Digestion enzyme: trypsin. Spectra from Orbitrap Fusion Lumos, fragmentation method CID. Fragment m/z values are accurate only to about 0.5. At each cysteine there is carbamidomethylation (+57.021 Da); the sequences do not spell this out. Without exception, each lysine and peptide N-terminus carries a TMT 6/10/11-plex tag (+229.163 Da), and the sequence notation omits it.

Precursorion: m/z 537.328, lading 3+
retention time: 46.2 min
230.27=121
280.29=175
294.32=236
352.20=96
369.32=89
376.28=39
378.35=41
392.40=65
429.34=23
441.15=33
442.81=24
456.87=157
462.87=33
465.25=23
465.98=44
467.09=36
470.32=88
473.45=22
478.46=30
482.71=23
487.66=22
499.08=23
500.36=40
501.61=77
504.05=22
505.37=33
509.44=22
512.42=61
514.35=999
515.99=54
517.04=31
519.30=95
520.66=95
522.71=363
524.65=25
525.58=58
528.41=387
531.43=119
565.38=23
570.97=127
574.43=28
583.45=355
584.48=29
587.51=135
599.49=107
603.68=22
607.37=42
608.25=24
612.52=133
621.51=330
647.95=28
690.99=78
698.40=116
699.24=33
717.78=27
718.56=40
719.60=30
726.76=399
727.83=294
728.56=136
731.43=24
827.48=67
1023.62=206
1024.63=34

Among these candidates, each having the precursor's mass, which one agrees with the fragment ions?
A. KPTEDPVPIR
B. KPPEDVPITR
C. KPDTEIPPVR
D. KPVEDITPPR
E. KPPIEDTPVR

Candidate D.

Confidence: near certain
Matched peaks: b1++ at 294.32; y3-NH3 at 352.20; y3 at 369.32; b4++ at 456.87; y4 at 470.32; y9++ at 512.42; b5++ at 514.35; precursor-H2O+++ at 531.43; y5-H2O at 565.38; b6++ at 570.97; y5 at 583.45; y5 iso1 at 584.48; b1 at 587.51; b7-H2O++ at 612.52; b7++ at 621.51; y6 at 698.40; y6 iso1 at 699.24; b9++ at 718.56; y7 at 827.48; y9 at 1023.62; y9 iso1 at 1024.63